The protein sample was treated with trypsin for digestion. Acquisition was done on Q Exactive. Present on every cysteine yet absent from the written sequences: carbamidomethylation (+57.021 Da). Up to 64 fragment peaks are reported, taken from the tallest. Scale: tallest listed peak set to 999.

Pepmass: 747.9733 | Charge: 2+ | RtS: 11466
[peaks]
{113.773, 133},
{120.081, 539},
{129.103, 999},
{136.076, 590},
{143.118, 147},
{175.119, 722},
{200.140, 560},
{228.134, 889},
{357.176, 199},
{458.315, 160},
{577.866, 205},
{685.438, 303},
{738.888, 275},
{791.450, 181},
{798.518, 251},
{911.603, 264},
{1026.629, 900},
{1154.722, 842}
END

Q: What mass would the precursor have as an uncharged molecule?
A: 1493.932 Da, i.e. (m/z − 1.00728) × 2.

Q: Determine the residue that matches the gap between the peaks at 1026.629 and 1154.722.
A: The residue mass of lysine (K) is 128.095, which matches the gap of 128.093.

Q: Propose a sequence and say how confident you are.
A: NLLKELVVQGLLR
P(correct): 98%
Other possibilities: n/a

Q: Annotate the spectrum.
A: 1026.63 y9, 228.13 b2, 1154.72 y10, 175.12 y1, 200.14 a2, 685.44 y6, 577.87 y10^2+, 458.32 y4

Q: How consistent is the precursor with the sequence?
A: That is an error of +1.8 ppm, since the calculated m/z is 747.9720.